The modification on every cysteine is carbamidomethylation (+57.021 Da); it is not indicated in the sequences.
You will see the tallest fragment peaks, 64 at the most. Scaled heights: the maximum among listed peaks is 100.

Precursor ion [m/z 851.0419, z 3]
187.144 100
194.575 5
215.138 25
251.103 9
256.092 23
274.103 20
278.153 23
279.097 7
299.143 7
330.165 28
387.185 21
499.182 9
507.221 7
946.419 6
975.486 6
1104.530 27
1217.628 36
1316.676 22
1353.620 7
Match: TLDYYGVEEEYKDYYLNDMK
Match confidence: strong
Modified residues: none
Elemental formula: C116H163N23O40S
Matched intensity: 55%
Bonds covered: 5 of 19
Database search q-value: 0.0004
Taxon: Streptococcus mutans
Observed mass: 2550.104 Da
Labelled peaks: 187.144 -> a2, 215.138 -> b2, 251.103 -> internal-DY-CO, 278.153 -> y2, 279.097 -> internal-DY, 330.165 -> b3, 499.182 -> internal-DYYG, 507.221 -> y4, 946.419 -> y7

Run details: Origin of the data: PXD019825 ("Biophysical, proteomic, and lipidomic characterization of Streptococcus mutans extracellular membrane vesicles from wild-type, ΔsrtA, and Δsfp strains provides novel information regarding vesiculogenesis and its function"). The sample comes from Streptococcus mutans serotype C. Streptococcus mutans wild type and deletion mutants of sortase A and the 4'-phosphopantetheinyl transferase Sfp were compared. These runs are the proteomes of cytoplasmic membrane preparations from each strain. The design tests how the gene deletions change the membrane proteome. Experimental condition: material: cytoplasmic membrane; medium: Terleckyj defined medium; genotype: sfp deletion. Protease used: trypsin. Which instrument? Q Exactive HF.